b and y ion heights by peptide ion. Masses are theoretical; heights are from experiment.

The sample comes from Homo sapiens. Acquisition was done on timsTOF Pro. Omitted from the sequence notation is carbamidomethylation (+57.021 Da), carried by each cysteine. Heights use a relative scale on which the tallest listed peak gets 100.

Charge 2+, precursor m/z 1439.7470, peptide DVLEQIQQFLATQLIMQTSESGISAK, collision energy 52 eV
418.266=56 y4
562.320=29 y6
585.288=100 b5
691.362=80 y7
698.372=85 b6
778.394=33 y8
826.430=55 b7
879.442=45 y9
954.489=8 b8
1007.500=41 y10
1101.557=49 b9
1138.541=50 y11
1214.642=29 b10
1251.625=60 y12
1285.679=66 b11

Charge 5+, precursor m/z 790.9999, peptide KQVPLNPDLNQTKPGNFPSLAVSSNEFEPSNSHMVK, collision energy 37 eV
356.229=27 b3
450.224=100 y8^2
453.282=65 b4
514.281=15 y4
566.366=39 b5
601.313=80 y5
680.409=72 b6
715.356=7 y6
753.338=64 y13^2
796.854=65 y14^2
802.388=45 y7
846.388=71 y15^2
872.971=36 b16^2
881.907=48 y16^2
892.489=18 b8
899.440=78 y8
946.505=60 b17^2
1028.483=34 y9
1030.491=23 y19^2
1038.547=48 b19^2
1119.616=15 b10
1175.551=55 y10
1223.658=40 b23^2
1304.594=36 y11
1418.637=16 y12
1592.701=15 y14

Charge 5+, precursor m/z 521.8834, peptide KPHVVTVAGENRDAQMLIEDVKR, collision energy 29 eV
226.155=19 b2
231.645=23 b4^2
323.680=56 y5^2
331.703=38 b6^2
363.214=55 b3
381.237=19 b7^2
402.282=43 y3
436.764=25 y7^2
445.266=24 b9^2
462.282=49 b4
502.284=19 y8^2
517.309=25 y4
561.351=23 b5
646.352=52 y5
662.398=10 b6
702.373=25 b13^2
737.892=25 b14^2
759.436=100 y6
761.467=21 b7
801.921=24 b15^2
832.504=18 b8
858.939=18 y14^2
872.520=19 y7
887.449=31 y15^2
922.968=20 y16^2
923.983=33 b17^2
972.502=15 y17^2
1003.560=23 y8
1018.568=5 b10

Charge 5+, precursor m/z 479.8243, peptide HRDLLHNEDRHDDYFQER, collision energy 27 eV
294.167=38 b2
304.162=60 y2
318.185=40 b5^2
386.714=32 b6^2
409.194=30 b3
432.220=100 y3
508.257=37 b8^2
522.278=69 b4
579.289=34 y4
635.362=35 b5
643.821=30 b10^2
712.351=36 b11^2
742.352=13 y5
827.377=40 b13^2
857.379=15 y6

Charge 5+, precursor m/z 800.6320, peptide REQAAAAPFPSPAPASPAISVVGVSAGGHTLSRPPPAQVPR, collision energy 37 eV
243.127=68 b4^2
286.151=59 b2
556.284=55 b5
627.321=57 b6
698.358=44 b7
795.411=46 b8
861.494=45 y8
864.469=71 y17^2
914.003=96 y18^2
942.479=88 b9
942.514=8 y19^2
992.048=95 y20^2
1085.098=100 y22^2
1225.685=75 y25^2
1353.246=57 y28^2